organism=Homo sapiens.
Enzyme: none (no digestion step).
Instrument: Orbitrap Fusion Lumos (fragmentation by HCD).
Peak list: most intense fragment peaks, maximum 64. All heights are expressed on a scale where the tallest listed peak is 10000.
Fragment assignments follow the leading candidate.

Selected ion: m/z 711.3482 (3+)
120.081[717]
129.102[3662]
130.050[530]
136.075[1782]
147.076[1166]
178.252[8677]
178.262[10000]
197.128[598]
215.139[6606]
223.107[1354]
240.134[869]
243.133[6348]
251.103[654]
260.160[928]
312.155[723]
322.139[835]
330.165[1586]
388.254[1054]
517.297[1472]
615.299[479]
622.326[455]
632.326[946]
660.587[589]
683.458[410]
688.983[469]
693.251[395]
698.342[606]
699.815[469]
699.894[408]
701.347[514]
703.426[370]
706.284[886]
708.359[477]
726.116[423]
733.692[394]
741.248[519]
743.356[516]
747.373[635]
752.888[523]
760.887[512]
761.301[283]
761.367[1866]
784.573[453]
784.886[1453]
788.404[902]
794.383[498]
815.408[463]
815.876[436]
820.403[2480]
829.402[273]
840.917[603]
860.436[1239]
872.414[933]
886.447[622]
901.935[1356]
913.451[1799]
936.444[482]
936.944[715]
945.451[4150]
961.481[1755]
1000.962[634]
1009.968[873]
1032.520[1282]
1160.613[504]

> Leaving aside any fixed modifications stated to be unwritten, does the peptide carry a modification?
Yes, it is modified: oxidation on M8.

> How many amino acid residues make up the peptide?
18 residues in total.

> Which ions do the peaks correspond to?
Imm-F 120.081
y1-NH3 130.050
Imm-Y 136.075
y1 147.076
a2 215.139
internal SY-CO 223.107
b2 243.133
internal SY 251.103
y2 260.160
b3-H2O 312.155
internal SYA 322.139
b3 330.165
y3 388.254
y4 517.297
y5-NH3 615.299
y5 632.326
y6-H2O 743.356
y13-CH4SO++ 752.888
y6 761.367
y13++ 784.886
y14-CH4SO++ 788.404
y14++ 820.403
y7 860.436
y15++ 901.935
y16-CH4SO++ 913.451
y16-H2O++ 936.444
b16++ 936.944
y16++ 945.451
y8 961.481
y17-H2O++ 1000.962
y17++ 1009.968
y9 1032.520
y10 1160.613

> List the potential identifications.
LESYAFNM[Oxidation]KATVEDEKLQ
Conf.: 0.99

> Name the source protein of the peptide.
Heat shock cognate 71 kDa protein (HSPA8, P11142), residues 542 to 559.